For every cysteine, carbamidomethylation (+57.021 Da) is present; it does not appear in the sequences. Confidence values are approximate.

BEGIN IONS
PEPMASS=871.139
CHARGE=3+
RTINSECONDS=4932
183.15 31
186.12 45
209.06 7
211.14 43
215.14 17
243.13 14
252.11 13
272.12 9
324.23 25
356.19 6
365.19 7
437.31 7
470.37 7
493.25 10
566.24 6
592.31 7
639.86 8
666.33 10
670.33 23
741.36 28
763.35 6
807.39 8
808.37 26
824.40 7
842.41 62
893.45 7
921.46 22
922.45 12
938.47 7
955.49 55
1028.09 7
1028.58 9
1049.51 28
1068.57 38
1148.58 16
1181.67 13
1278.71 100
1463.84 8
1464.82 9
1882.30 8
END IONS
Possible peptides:
1. LEWQHNIQVGKPLLLTAGYQFR: 0.99
Molecular formula: C122H187N33O31; Monoisotopic mass: 2610.4071 Da; From protein: Putative Vitamin B12 transporter BtuB (NITMOv2_1830, A0A0K2GBC1); Residues: 356-377; Species: Nitrospira moscoviensis; Order not fixed by the main ion series: L1-E2, W3-Q4, H5-N6, G10-K11, G18-R22
Fragment annotation: int(PL-CO) 183.15 | int(GK) 186.12 | int(PL) 211.14 | a2 215.14 | b2 243.13 | int(HN) 252.11 | int(PLL) 324.23 | int(HNI) 365.19 | int(PLLL) 437.31 | int(QHNI) 493.25 | int(WQHN) 566.24 | y11^2+ 639.86 | y5 670.33 | y6 741.36 | b6 808.37 | y7-H2O 824.40 | y7 842.41 | a7 893.45 | b7 921.46 | y8-NH3 938.47 | y8 955.49 | y18^2+ 1028.09 | b8 1049.51 | y9 1068.57 | b9 1148.58 | y10 1181.67 | y11 1278.71 | y13 1463.84

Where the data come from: organism=Nitrospira moscoviensis. Conditions of this sample: run type: fraction series; strain: M-1; genome: NZ_CP011801.1; material: cells; medium: NOB mineral salts medium with nitrite; setting: membrane bioreactor, steady state; extract: soluble protein fraction, high pH reversed-phase fractionated; fraction: high pH fraction 8. Digestion of the proteins employed trypsin. The mass spectrometer was Q Exactive.